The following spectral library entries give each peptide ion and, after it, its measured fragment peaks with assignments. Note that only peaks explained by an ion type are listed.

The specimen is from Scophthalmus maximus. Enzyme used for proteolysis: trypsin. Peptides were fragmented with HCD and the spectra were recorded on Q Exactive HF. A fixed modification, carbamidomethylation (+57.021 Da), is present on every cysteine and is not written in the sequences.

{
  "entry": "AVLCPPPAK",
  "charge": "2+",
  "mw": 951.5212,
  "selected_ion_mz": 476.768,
  "mz": [129.102,130.086,143.118,147.113,171.113,201.124,412.257,509.309,669.338,782.422],
  "RelativeIntensity": [1.000,0.435,0.472,0.920,0.335,0.245,0.242,0.785,0.252,0.178],
  "label": ["y1-H2O","y1-NH3","a2","y1","b2","y2-NH3","y4","y5","y6","y7"]
}
Est. probability: 98%

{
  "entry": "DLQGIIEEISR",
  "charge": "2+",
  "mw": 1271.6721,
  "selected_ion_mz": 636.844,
  "mz": [158.092,175.119,186.087,199.181,201.123,227.176,229.118,242.150,262.151,299.171,357.178,375.232,397.173,414.199,499.288,504.277,513.782,527.282,627.836,628.333,633.318,746.405,859.487,916.511,1027.528,1044.569,1045.573],
  "RelativeIntensity": [0.049,0.370,0.070,0.178,0.546,0.110,0.209,0.052,0.075,0.075,0.118,0.075,0.056,0.289,0.059,0.157,0.219,0.073,0.065,0.081,0.387,0.925,0.190,1.000,0.124,0.200,0.218],
  "label": ["y1-NH3","y1","QG internal","II-CO internal","a2","II internal","b2","LQ internal","y2","LQG internal","b3","y3","b4-NH3","b4","a5","y4","y9-H2O^2+","b5","prec-H2O^2+","prec-NH3^2+","y5","y6","y7","y8","y9-NH3","y9","y9 isotope"]
}
Est. probability: 99%

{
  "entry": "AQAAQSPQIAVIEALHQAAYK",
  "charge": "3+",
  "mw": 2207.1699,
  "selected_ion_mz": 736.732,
  "mz": [115.087,129.102,136.076,143.081,147.113,172.108,183.076,200.103,216.098,226.119,254.113,271.140,287.135,310.177,313.151,325.150,339.203,342.177,358.172,381.213,410.240,426.234,452.251,509.309,557.269,580.309,657.364,717.369,826.462,830.452,869.980,901.490,924.999,925.499,934.009,934.510,969.525,996.043,996.539,1005.046,1030.531,1143.617,1242.685,1313.721,1426.809,1651.925],
  "RelativeIntensity": [0.046,0.058,0.083,0.057,0.088,0.066,0.390,1.000,0.044,0.162,0.061,0.638,0.034,0.065,0.066,0.051,0.105,0.139,0.070,0.053,0.075,0.063,0.062,0.062,0.040,0.096,0.041,0.168,0.597,0.084,0.372,0.139,0.076,0.191,0.105,0.144,0.170,0.035,0.054,0.287,0.234,0.346,0.246,0.359,0.101,0.113],
  "label": ["AA-CO internal","y1-H2O","imm(Y)","AA internal","y1","a2","b2-NH3","b2","QS internal","PQ internal","b3-NH3","b3","AQS internal","y2","QSP internal","b4-NH3","PQI internal","b4","AAQS internal","y3","PQIA internal","SPQI internal","y4","PQIAV internal","b6","y5","y12^2+","y6","y15^2+","y7","y16^2+","y8","y17-H2O^2+","y17-NH3^2+","y17^2+","y17^2+ isotope","y18^2+","y19-H2O^2+","y19-NH3^2+","y19^2+","y9","y10","y11","y12","y13","y15"]
}
Est. probability: 99%

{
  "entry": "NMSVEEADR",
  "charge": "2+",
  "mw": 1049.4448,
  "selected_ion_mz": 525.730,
  "mz": [175.119,218.096,246.090,315.113,516.729,619.267,718.341,805.369],
  "RelativeIntensity": [0.344,0.358,0.201,0.115,0.152,0.347,0.342,1.000],
  "label": ["y1","a2","b2","b3-H2O","prec-H2O^2+","y5","y6","y7"]
}
Est. probability: 99%